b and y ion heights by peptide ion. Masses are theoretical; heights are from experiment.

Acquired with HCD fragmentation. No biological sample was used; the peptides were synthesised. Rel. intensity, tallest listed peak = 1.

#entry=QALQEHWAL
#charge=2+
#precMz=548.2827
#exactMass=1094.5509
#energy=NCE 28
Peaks
mz = 132.102, ab = 0.857, assignment = y1
mz = 200.103, ab = 0.592, assignment = b2
mz = 203.139, ab = 0.388, assignment = y2
mz = 313.187, ab = 0.551, assignment = b3
mz = 354.177, ab = 0.061, assignment = b6²⁺
mz = 389.218, ab = 0.326, assignment = y3
mz = 392.193, ab = 0.143, assignment = y6²⁺
mz = 441.246, ab = 0.041, assignment = b4
mz = 447.217, ab = 0.204, assignment = b7²⁺
mz = 448.735, ab = 0.245, assignment = y7²⁺
mz = 482.735, ab = 0.408, assignment = b8²⁺
mz = 526.277, ab = 0.490, assignment = y4
mz = 570.288, ab = 0.041, assignment = b5
mz = 655.320, ab = 0.694, assignment = y5
mz = 707.347, ab = 0.347, assignment = b6
mz = 783.378, ab = 0.796, assignment = y6
mz = 893.426, ab = 0.122, assignment = b7
mz = 896.462, ab = 1.000, assignment = y7
mz = 964.464, ab = 0.122, assignment = b8
mz = 967.500, ab = 0.306, assignment = y8

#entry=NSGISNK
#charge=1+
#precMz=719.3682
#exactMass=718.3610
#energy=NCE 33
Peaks
mz = 147.113, ab = 0.150, assignment = y1
mz = 202.082, ab = 0.860, assignment = b2
mz = 259.104, ab = 0.820, assignment = b3
mz = 261.156, ab = 0.350, assignment = y2
mz = 348.188, ab = 1.000, assignment = y3
mz = 372.188, ab = 0.210, assignment = b4
mz = 459.220, ab = 0.100, assignment = b5
mz = 461.272, ab = 0.130, assignment = y4
mz = 518.293, ab = 0.210, assignment = y5
mz = 605.325, ab = 0.240, assignment = y6

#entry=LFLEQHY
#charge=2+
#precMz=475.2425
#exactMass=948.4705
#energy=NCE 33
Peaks
mz = 182.081, ab = 0.050, assignment = y1
mz = 261.160, ab = 0.450, assignment = b2
mz = 319.140, ab = 1.000, assignment = y2
mz = 345.166, ab = 0.020, assignment = y5²⁺
mz = 374.244, ab = 0.010, assignment = b3
mz = 418.701, ab = 0.020, assignment = y6²⁺
mz = 447.199, ab = 0.190, assignment = y3
mz = 576.241, ab = 0.300, assignment = y4
mz = 689.325, ab = 0.840, assignment = y5
mz = 836.394, ab = 0.340, assignment = y6

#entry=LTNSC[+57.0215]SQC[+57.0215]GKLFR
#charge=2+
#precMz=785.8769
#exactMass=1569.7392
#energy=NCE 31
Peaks
mz = 175.119, ab = 0.280, assignment = y1
mz = 215.139, ab = 0.220, assignment = b2
mz = 322.187, ab = 0.310, assignment = y2
mz = 329.182, ab = 0.060, assignment = b3
mz = 416.214, ab = 0.110, assignment = b4
mz = 435.271, ab = 0.430, assignment = y3
mz = 498.258, ab = 0.040, assignment = y8²⁺
mz = 563.366, ab = 0.080, assignment = y4
mz = 576.245, ab = 0.020, assignment = b5
mz = 578.273, ab = 0.170, assignment = y9²⁺
mz = 620.388, ab = 0.310, assignment = y5
mz = 621.790, ab = 0.400, assignment = y10²⁺
mz = 663.277, ab = 0.020, assignment = b6
mz = 678.811, ab = 1.000, assignment = y11²⁺
mz = 729.335, ab = 0.740, assignment = y12²⁺
mz = 780.419, ab = 0.400, assignment = y6
mz = 791.335, ab = 0.030, assignment = b7
mz = 908.477, ab = 0.260, assignment = y7
mz = 951.366, ab = 0.010, assignment = b8
mz = 995.509, ab = 0.680, assignment = y8
mz = 1008.387, ab = 0.020, assignment = b9
mz = 1136.482, ab = 0.040, assignment = b10
mz = 1155.540, ab = 0.450, assignment = y9
mz = 1242.572, ab = 0.390, assignment = y10
mz = 1249.566, ab = 0.040, assignment = b11
mz = 1356.615, ab = 0.330, assignment = y11
mz = 1396.635, ab = 0.050, assignment = b12
mz = 1457.662, ab = 0.040, assignment = y12

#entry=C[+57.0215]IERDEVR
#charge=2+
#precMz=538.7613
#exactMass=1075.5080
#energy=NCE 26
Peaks
mz = 175.119, ab = 0.270, assignment = y1
mz = 274.122, ab = 0.030, assignment = b2
mz = 274.187, ab = 0.960, assignment = y2
mz = 337.683, ab = 0.140, assignment = y5²⁺
mz = 402.171, ab = 0.020, assignment = b6²⁺
mz = 403.230, ab = 0.260, assignment = y3
mz = 451.705, ab = 0.020, assignment = b7²⁺
mz = 458.746, ab = 0.020, assignment = y7²⁺
mz = 518.257, ab = 0.070, assignment = y4
mz = 559.266, ab = 0.020, assignment = b4
mz = 674.293, ab = 0.260, assignment = b5
mz = 803.335, ab = 1.000, assignment = b6
mz = 902.404, ab = 0.200, assignment = b7

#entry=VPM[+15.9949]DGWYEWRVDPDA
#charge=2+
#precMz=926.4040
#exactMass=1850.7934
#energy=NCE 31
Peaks
mz = 197.128, ab = 0.130, assignment = b2
mz = 302.135, ab = 0.740, assignment = y3
mz = 344.164, ab = 0.050, assignment = b3
mz = 417.162, ab = 0.150, assignment = y4
mz = 459.191, ab = 0.110, assignment = b4
mz = 516.212, ab = 0.050, assignment = b5
mz = 668.793, ab = 0.070, assignment = b10²⁺
mz = 672.331, ab = 0.180, assignment = y6
mz = 702.292, ab = 0.070, assignment = b6
mz = 775.840, ab = 0.190, assignment = b12²⁺
mz = 828.343, ab = 0.030, assignment = y13²⁺
mz = 858.410, ab = 0.380, assignment = y7
mz = 865.355, ab = 0.040, assignment = b7
mz = 876.870, ab = 1.000, assignment = y14²⁺
mz = 881.880, ab = 0.030, assignment = b14²⁺
mz = 987.453, ab = 0.300, assignment = y8
mz = 994.398, ab = 0.040, assignment = b8
mz = 1150.516, ab = 0.470, assignment = y9
mz = 1336.596, ab = 0.150, assignment = y10
mz = 1393.617, ab = 0.280, assignment = y11
mz = 1508.644, ab = 0.240, assignment = y12
mz = 1550.673, ab = 0.060, assignment = b12
mz = 1655.679, ab = 0.080, assignment = y13